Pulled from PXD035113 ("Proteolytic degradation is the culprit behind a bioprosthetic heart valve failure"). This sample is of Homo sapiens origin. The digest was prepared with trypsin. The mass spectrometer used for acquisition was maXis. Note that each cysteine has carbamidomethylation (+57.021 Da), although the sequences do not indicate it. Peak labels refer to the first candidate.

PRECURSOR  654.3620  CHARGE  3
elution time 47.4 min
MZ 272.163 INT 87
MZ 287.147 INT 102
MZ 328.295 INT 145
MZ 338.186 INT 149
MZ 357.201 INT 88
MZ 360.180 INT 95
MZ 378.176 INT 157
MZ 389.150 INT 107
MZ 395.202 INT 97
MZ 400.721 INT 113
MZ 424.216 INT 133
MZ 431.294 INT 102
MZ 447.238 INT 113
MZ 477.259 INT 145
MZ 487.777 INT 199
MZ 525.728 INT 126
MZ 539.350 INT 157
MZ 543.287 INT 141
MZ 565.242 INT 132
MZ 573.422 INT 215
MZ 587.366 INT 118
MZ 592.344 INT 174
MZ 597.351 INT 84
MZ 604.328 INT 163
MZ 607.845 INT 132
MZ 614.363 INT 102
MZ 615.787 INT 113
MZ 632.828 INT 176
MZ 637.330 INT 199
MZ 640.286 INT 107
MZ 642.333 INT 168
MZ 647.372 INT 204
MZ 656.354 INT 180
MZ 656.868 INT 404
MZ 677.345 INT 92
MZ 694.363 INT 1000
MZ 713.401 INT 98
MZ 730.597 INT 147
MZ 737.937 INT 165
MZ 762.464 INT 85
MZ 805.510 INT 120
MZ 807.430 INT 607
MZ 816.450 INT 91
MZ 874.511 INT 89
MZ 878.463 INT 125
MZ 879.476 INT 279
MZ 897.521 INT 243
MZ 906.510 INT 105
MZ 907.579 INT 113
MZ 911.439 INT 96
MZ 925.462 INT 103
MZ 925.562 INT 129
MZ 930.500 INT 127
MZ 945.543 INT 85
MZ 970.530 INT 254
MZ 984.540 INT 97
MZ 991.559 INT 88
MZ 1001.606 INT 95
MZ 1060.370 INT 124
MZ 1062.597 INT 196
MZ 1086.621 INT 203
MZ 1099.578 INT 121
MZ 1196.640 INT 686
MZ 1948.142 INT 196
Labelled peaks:
338.186,y2 +YR
395.202,y3 +G
637.330,y5 +EL
694.363,y6 +G
807.430,y7 +L
878.463,y8 +A
991.559,y9 +L
1062.597,y10 +A
970.530,b10
378.176,y3-NH3
487.777,y9-NH3 2+
607.845,y12-H2O 2+
737.937,y14-H2O 2+
Top candidate: SGLPNFLAVALALGELGYR [highly likely]
Chemical formula: C91H145N23O25; Calculated mass: 1960.0782 Da; Precursor mass error: -7.1 ppm; Explained intensity: 31%; Neutral mass: 1960.064 Da; Order not shown by the fragments: S1-V9, E15-L16, Y18-R19